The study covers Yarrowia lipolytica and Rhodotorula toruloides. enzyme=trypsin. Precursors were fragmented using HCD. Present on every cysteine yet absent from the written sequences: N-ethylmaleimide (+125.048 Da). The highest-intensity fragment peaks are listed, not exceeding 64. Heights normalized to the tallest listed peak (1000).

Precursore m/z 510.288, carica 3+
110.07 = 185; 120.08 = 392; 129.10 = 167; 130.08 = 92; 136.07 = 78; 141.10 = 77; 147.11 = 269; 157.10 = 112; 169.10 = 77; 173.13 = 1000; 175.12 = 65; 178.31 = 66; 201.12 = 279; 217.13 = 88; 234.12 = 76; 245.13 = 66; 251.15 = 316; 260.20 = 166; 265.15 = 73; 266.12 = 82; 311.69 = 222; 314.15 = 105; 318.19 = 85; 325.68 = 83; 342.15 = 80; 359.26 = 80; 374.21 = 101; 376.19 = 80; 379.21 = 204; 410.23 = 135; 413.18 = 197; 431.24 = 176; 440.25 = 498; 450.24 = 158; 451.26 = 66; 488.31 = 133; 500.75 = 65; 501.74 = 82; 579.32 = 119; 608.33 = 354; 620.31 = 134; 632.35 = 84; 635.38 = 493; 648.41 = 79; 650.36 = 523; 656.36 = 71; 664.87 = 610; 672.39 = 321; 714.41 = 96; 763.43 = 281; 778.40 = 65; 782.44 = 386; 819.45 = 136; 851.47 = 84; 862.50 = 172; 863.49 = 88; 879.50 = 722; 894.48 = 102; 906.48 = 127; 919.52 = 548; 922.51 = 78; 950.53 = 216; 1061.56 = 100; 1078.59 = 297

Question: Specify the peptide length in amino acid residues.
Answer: Residues: 13.

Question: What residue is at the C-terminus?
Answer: K, that is, lysine.

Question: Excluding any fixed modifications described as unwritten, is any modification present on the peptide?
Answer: No, there is none to report.

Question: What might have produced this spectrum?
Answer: TVIHQAPFFEVIK
How sure: 0.99

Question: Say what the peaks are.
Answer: 173.13 is a2, 879.50 is y7, 664.87 is y11^2, 650.36 is b6, 440.25 is y7^2, 635.38 is y5, 120.08 is imm F, 782.44 is y6, 608.33 is y10^2, 251.15 is int(IH), 1078.59 is y9, 201.12 is b2, 147.11 is y1, 950.53 is y8, 379.21 is int(IHQ), 110.07 is imm H, 431.24 is y7-H2O^2, 129.10 is y1-H2O, 260.20 is y2, 450.24 is int(IHQA), 620.31 is int(PFFEV), 488.31 is y4, 579.32 is b5, 894.48 is b8, 374.21 is b7^2, 1061.56 is y9-NH3, 714.41 is y12^2, 130.08 is y1-NH3, 217.13 is b4-H2O^2, 318.19 is y5^2, 632.35 is b6-H2O, 325.68 is b6^2, 266.12 is int(HQ), 376.19 is int(FEV), 359.26 is y3, 169.10 is int(AP), 141.10 is int(AP-CO), 656.36 is y11-NH3^2, 451.26 is b4, 245.13 is int(PF)

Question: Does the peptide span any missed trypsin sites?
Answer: None.

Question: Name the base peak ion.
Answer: The peak at m/z 173.13 is the ion a2, which here means the first 2 residues (TV), charge 1+, minus CO.

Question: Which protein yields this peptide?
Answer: RHTO0S09e07470g1_1 (RHTO0S_09e07470g, A0A061B4D8, Rhodotorula toruloides), residues 193 to 205 (shared; other genes: 2).